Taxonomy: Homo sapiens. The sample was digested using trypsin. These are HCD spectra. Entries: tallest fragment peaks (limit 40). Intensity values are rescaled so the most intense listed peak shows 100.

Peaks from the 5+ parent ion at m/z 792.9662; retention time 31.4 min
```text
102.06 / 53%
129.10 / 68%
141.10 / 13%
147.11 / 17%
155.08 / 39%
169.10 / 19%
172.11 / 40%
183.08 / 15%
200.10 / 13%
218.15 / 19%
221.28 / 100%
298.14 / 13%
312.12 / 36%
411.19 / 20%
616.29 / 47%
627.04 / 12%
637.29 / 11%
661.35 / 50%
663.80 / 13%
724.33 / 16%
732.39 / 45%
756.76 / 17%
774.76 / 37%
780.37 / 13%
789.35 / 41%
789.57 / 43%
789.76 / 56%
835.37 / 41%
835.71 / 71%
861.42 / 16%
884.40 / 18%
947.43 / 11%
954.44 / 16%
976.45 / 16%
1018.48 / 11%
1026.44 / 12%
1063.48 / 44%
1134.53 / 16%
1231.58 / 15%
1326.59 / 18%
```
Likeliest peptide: QAEVANQETKEDLPAEN[Deamidated]GETKTEESPASDEAGEKEAK (weak, 45%) / QAEVAN[Deamidated]QETKEDLPAENGETKTEESPASDEAGEKEAK (very weak, 20%) / QAEVANQ[Deamidated]ETKEDLPAENGETKTEESPASDEAGEKEAK (very weak, 10%) / Q[Deamidated]AEVANQETKEDLPAENGETKTEESPASDEAGEKEAK (very weak, 10%)
Measured neutral mass: 3959.795 Da
Matched peaks, taking the likeliest candidate: 835.71 y24+++ | 129.10 y1-H2O | 102.06 imm(E) | 661.35 y6 | 616.29 y12++ | 732.39 y7 | 1063.48 y10 | 789.57 precursor-NH3^5 | 789.35 precursor-H2O^5 | 172.11 a2 | 312.12 b3-NH3 | 411.19 b4-NH3 | 218.15 y2 | 169.10 int PA | 1326.59 b12-NH3 | 147.11 y1 | 724.33 y14++ | 976.45 y9 | 1134.53 y11 | 861.42 y8 | 1231.58 y12 | 183.08 b2-NH3 | 141.10 int PA-CO | 663.80 b12-NH3++ | 200.10 b2 | 298.14 int PAE | 1018.48 y19++